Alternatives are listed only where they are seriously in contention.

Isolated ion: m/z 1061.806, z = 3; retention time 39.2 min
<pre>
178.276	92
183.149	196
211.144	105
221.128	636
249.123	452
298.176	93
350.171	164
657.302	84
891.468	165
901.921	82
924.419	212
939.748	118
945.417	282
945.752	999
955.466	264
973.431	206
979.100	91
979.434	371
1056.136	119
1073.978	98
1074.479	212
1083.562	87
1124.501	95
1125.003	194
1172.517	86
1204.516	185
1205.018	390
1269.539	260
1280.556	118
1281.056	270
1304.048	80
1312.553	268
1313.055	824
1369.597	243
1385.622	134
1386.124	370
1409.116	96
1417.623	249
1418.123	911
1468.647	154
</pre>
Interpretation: TFTPLSEC(cam)TSEEC(cam)SQNQTKGQLFM(ox)STR [90%]
Modifications: carbamidomethylation on C8, carbamidomethylation on C13 and oxidation on M24 | Theoretical neutral mass: 3182.3955 Da | Explained intensity: 51% | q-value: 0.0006 | Protein: DNA replication licensing factor MCM7 (MCM7, P38132) | Protein positions: 277-303 | Measured neutral mass: 3182.396 Da | Order not shown by the fragments: T1-F2, P4-L5, S6-E7, C8-T9, E11-T18, G20-L22, F23-R27
Peak identities: 221.128 -> a2, 249.123 -> b2, 298.176 -> internal PLS, 350.171 -> b3, 657.302 -> y5, 891.468 -> y8-CH4SO, 945.417 -> y24+++, 955.466 -> y8, 979.100 -> y25+++, 1056.136 -> prec-NH3+++, 1073.978 -> y18++, 1074.479 -> y18++ 13C, 1083.562 -> y9, 1124.501 -> b10, 1172.517 -> y20-CH4SO++, 1204.516 -> y20++, 1205.018 -> y20++ 13C, 1280.556 -> y22-CH4SO++, 1281.056 -> y22-CH4SO++ 13C, 1304.048 -> y22-NH3++, 1312.553 -> y22++, 1385.622 -> y24-CH4SO++, 1386.124 -> y24-CH4SO++ 13C, 1409.116 -> y24-NH3++, 1417.623 -> y24++

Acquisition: Derived from Saccharomyces cerevisiae. Recorded for this sample: run type: fraction series; material: purified MCM2-7 double hexamer-Sld3/Sld7 protein complex; treatment: BS3 crosslinking; dose: 5 mM BS3; extract: tryptic peptides, size exclusion enriched crosslinked peptides; fraction: SEC fraction 8. Digestion enzyme: trypsin. The data come from Orbitrap Fusion Lumos.